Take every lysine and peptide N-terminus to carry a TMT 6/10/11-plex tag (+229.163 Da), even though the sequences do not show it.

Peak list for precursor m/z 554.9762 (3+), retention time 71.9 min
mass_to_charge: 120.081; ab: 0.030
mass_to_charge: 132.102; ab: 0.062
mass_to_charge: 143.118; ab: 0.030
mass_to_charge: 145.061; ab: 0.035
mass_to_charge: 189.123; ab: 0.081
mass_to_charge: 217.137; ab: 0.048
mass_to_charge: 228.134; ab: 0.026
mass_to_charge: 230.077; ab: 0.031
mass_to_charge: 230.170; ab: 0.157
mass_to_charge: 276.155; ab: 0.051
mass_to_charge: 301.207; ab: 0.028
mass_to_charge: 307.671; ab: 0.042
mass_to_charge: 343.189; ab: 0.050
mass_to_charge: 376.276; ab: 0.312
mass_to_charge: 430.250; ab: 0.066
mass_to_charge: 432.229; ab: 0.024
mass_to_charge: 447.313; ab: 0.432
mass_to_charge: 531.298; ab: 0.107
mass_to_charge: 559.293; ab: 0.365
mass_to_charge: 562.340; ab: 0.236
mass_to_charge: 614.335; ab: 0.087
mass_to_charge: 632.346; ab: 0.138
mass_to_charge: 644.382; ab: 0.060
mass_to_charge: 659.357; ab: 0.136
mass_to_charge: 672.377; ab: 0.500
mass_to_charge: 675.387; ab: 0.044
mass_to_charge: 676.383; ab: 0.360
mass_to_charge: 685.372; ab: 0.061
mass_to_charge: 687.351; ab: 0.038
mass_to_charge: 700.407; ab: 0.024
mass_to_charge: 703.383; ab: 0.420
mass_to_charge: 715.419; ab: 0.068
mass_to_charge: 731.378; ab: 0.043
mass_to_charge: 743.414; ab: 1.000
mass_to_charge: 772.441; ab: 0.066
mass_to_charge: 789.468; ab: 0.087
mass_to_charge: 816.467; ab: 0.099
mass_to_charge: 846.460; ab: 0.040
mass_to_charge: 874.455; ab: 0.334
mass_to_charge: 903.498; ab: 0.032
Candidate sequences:
1. AEELAMLNDAK - 0.99
Mods: only the fixed ones
Calculated mass: 1661.9064 Da
Explained intensity: 75%
Cleavages seen: 10 of 10
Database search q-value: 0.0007
From protein: Protein phosphatase 1 regulatory subunit 12B (Mbs, M9NEB2)
Location: 181-191
Order not fixed by the main ion series: none
Peak labels:
- b5, 743.414
- b4, 672.377
- y2, 447.313
- b3, 559.293
- y4, 676.383
- b6, 874.455
- y1, 376.276
- y3, 562.340
- cleaved tag, 230.170
- y4-17, 659.357
- a3, 531.298
- y5, 789.468
- a5, 715.419
- b2, 430.250
- y5-17, 772.441
- a4, 644.382
- a6, 846.460
- internal ND, 230.077
- b1, 301.207
- internal LN, 228.134

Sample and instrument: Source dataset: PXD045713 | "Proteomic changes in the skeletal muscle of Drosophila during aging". The origin of the sample is Drosophila melanogaster. The sample: run type: fraction series; strain: w1118; material: thorax (skeletal muscle), male; mixed conditions: age 1 week and 8 weeks; fraction: 11. enzyme=trypsin. The mass spectrometer used was Orbitrap Fusion, with HCD as the fragmentation method.